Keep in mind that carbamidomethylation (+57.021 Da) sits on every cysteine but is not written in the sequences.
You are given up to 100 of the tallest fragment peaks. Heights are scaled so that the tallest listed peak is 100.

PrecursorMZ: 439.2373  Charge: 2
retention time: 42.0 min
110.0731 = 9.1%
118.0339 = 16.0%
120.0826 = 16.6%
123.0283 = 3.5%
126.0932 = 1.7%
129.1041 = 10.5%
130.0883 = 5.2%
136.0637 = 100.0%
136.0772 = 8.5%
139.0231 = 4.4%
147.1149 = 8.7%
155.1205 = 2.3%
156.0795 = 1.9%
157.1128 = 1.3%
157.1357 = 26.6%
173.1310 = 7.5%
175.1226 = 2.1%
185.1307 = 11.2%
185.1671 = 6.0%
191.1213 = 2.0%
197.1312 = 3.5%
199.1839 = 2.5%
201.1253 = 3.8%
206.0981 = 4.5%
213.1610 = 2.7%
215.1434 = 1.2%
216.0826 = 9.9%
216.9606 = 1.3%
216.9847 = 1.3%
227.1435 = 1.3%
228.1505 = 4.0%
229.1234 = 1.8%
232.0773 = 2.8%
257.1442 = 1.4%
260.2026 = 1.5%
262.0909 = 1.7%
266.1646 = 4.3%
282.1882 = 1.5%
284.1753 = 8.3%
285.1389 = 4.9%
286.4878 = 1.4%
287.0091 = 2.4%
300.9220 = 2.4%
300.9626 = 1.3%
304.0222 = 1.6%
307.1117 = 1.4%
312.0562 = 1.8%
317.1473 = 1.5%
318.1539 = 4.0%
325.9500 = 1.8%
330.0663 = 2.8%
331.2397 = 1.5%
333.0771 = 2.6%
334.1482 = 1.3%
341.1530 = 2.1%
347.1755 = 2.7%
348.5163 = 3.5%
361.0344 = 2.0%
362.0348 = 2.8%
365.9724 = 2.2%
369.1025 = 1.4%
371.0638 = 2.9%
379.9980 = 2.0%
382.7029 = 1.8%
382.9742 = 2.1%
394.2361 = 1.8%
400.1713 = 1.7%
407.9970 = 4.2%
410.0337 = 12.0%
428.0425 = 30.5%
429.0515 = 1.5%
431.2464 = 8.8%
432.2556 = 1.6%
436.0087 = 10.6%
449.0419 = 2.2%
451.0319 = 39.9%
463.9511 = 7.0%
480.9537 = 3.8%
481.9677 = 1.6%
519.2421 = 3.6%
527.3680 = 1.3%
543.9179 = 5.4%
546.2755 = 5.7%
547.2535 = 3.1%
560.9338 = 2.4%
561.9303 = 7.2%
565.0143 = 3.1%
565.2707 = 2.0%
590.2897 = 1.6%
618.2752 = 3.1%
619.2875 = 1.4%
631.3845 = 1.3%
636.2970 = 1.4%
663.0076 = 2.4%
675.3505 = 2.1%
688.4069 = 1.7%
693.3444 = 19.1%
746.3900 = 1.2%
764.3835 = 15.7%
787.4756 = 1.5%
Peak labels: 147.1149 -> y1, 284.1753 -> y2, 431.2464 -> y3, 546.2755 -> y4, 693.3444 -> y5, 347.1755 -> y5 2+, 764.3835 -> y6, 185.1307 -> b2, 129.1041 -> y1-H2O, 130.0883 -> y1-NH3, 266.1646 -> y2-H2O, 157.1357 -> a2, 110.0731 -> imm. H, 120.0826 -> imm. F
ID: LAFDFHK
Posterior probability: 99%
Modified residues: none
Elemental formula: C43H60N10O10
Mass error: +12.1 ppm
Matched intensity: 26%
Bond coverage: 6 of 6
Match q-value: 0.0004
Measured neutral mass: 876.460 Da
Order not fixed by the main ion series: none

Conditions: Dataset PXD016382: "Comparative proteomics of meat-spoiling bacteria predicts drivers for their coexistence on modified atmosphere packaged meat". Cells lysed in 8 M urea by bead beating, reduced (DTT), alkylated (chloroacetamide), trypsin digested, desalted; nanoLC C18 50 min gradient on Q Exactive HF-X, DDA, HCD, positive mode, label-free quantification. The sample: material: bacterial cells; medium: meat simulation medium; time: exponential growth phase. Protease: trypsin. The peptide ions were fragmented by HCD; the mass spectrometer was Q Exactive HF-X.